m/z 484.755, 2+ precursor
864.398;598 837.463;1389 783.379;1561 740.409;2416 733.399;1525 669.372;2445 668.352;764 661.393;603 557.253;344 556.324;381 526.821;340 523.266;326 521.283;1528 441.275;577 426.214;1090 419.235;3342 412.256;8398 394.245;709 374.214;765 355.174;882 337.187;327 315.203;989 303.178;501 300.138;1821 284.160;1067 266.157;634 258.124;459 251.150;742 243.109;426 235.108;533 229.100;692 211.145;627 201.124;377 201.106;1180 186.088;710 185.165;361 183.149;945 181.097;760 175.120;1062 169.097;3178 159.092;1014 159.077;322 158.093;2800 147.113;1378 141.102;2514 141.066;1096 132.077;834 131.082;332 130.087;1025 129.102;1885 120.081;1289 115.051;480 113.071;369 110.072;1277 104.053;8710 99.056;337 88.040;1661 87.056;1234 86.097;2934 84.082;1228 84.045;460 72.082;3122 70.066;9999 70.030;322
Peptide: MPAWAPPAK
Estimated confidence: 99%
Elemental formula: C46H69N11O10S
Calculated monoisotopic mass: 967.4950 Da
Backbone bonds with an ion: 6 of 8
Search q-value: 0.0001
Organism: Myxococcus xanthus
Stretches of unproven order: W4-A5, P7-A8
Peaks accounted for: y1 at 147.11, y3 at 315.20, y4 at 412.26, y6 at 669.37, y7 at 740.41, y8 at 837.46, y8(2+) at 419.24, b2 at 229.10, b3 at 300.14, b5 at 557.25, y1-H2O at 129.10, y1-NH3 at 130.09, y2-NH3 at 201.12, y4-H2O at 394.25, a2 at 201.11, internal PA-CO at 141.10, internal PA at 169.10, internal AW at 258.12, internal APPA at 337.19, internal PAW at 355.17, internal PAWA at 426.21, internal PAWAP at 523.27, imm P at 70.07, imm K-NH3 at 84.08, imm M at 104.05, imm W at 159.09

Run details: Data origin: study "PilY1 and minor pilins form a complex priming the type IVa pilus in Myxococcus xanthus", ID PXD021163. The specimen is from Myxococcus xanthus DK 1622. Sample conditions: strain: DK1622 derivative. Digestion enzyme: trypsin. The instrument used was Q Exactive.